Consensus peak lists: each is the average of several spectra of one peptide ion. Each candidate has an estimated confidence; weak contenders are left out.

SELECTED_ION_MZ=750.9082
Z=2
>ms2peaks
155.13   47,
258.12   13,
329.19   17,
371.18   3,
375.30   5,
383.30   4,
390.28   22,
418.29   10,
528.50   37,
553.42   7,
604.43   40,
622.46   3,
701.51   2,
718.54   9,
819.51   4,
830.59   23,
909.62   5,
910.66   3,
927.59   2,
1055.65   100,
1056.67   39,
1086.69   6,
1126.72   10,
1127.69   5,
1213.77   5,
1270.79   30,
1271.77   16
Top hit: VMGSAPQLITIGADK 99%
Calculated monoisotopic mass: 1499.8018 Da
Intensity explained: 74%
Residues whose order the peaks leave open: P6-Q7, T10-I11, G12-K15
Ion assignments: [(375.30, "b4"), (390.28, "y4"), (418.29, "a5"), (528.50, "y10++"), (604.43, "y6"), (701.51, "y14++"), (830.59, "y8"), (1055.65, "y10"), (1056.67, "y10 iso1"), (1126.72, "y11"), (1127.69, "y11 iso1"), (1213.77, "y12"), (1270.79, "y13"), (1271.77, "y13 iso1")]

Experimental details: Organism: Zea mays. Fragmentation used: HCD. Fragment m/z values are accurate only to about 0.5.